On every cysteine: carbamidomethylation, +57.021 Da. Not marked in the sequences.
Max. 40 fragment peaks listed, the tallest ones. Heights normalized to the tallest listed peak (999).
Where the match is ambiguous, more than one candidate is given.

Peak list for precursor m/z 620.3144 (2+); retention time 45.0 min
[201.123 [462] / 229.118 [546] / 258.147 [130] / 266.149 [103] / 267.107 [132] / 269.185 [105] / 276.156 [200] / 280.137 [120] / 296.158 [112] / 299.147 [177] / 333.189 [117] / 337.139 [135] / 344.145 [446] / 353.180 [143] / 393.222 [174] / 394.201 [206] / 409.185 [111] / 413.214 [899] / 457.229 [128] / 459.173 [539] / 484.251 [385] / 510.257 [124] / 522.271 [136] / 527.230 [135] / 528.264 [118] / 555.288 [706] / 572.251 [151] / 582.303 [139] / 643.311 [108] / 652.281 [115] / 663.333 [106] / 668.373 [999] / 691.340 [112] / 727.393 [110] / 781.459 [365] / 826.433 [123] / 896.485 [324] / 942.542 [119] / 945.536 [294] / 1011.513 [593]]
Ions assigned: y2 = 276.156, y3 = 413.214, y4 = 484.251, y5 = 555.288, y6 = 668.373, y7 = 781.459, y8 = 896.485, y9 = 1011.513, b2 = 229.118, b3 = 344.145, b4 = 459.173, b5 = 572.251, y2-H2O = 258.147, a2 = 201.123, internal HE = 267.107, internal LAAH = 393.222, internal AAHE = 409.185, internal LDDL = 457.229
Ranked matches: {"DLDDLLAAHEK": 0.99}
PTMs: none; Calculated mass: 1238.6143 Da; Cleavages seen: 8 of 10; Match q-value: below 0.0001; Residues the ladder does not order: D1-L2, E10-K11

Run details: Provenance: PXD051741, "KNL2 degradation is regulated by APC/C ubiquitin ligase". The sample is from Arabidopsis thaliana. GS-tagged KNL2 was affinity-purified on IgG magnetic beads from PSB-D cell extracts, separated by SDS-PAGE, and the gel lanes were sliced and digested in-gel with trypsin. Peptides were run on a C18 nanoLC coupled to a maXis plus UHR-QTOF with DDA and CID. Experimental condition: extract: IgG bead affinity purification, in-gel tryptic digest. The peptides come from proteins digested with trypsin. The data come from maXis.